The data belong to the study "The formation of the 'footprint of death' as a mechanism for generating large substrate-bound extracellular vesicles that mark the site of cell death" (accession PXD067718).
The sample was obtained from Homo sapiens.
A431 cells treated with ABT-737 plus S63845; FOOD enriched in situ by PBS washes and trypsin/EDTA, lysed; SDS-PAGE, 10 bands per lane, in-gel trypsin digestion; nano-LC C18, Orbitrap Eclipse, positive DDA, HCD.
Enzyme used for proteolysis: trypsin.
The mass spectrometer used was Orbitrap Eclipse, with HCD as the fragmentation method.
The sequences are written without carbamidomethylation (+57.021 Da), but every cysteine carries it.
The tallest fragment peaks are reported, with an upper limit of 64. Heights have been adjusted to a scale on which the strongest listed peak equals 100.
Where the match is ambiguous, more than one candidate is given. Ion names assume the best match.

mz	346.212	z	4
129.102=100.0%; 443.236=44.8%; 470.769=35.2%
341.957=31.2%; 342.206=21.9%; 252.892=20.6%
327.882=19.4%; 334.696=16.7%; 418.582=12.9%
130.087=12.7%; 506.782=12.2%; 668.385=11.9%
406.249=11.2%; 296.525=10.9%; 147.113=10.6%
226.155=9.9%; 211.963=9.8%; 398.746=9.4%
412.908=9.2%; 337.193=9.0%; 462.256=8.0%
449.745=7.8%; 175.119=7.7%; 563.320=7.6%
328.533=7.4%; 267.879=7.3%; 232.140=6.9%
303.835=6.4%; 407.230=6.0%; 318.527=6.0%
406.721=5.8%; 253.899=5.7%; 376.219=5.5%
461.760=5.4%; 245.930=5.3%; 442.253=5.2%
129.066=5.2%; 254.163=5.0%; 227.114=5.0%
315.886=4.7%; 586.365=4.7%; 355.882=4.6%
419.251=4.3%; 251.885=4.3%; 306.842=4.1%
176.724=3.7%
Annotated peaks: y1 +R (175.12) | y2 +G (232.14) | y4 +PN (443.24) | y6 +PK (668.39) | y6 2+ (334.70) | y7 2+ +K (398.75) | y9 2+ +SE (506.78) | y10 2+ +L (563.32) | y11 3+ +K (418.58) | b2 2+ +KK (129.10) | precursor-NH3 4+ (341.96) | internal KP (226.16) | precursor-NH3 4+ isotope (342.21)
Candidate peptides: {"KKLSEKPKPNGR": 0.99}
Chemical formula: C60H108N20O17
Bonds covered: 8 of 11
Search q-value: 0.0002
Organism: Homo sapiens
Precursor neutral mass: 1380.819 Da